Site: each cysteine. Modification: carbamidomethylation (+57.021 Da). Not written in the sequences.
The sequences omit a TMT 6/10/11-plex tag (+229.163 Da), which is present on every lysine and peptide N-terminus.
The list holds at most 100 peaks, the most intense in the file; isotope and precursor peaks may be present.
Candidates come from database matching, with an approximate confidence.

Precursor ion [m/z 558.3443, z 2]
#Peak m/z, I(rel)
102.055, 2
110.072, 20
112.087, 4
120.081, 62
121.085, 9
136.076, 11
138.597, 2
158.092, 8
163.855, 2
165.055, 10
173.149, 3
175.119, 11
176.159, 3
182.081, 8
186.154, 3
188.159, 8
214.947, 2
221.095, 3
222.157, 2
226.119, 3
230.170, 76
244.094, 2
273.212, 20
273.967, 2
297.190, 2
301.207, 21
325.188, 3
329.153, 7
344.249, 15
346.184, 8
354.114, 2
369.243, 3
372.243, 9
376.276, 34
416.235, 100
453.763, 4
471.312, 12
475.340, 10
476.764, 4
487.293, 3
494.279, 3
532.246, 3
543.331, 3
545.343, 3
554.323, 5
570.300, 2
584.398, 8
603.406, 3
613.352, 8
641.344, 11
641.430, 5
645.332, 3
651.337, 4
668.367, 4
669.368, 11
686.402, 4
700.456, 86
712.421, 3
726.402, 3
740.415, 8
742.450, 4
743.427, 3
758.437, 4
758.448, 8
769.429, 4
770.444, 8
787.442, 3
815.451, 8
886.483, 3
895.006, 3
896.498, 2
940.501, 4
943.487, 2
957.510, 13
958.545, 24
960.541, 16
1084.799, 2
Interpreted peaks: 376.28 [y1]; 475.34 [y2]; 603.41 [y4]; 700.46 [y5]; 301.21 [b1]; 416.24 [b2]; 641.34 [b5]; 740.42 [b6]; 273.21 [a1]; 613.35 [a5]; 712.42 [a6]; 226.12 [internal-PGA]; 325.19 [internal-PGAV]; 230.17 [whole tag]
Likeliest peptide: ADPGAVK
Reliability: 0.95
Alternative assignments: nothing close
Explained intensity: 48%
Bonds covered: 5 of 6
Source protein: MYND-type zinc finger-containing chromatin reader ZMYND8 (ZMYND8, Q9ULU4)
Protein positions: 658-664

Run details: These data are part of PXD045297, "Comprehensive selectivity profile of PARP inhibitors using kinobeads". The sample originates from Homo sapiens. Sample details: material: lysate mix of HEK293, K-562, HepG2 cells and placenta; method: kinobeads pull-down, TMT labelled. The peptides come from proteins digested with trypsin.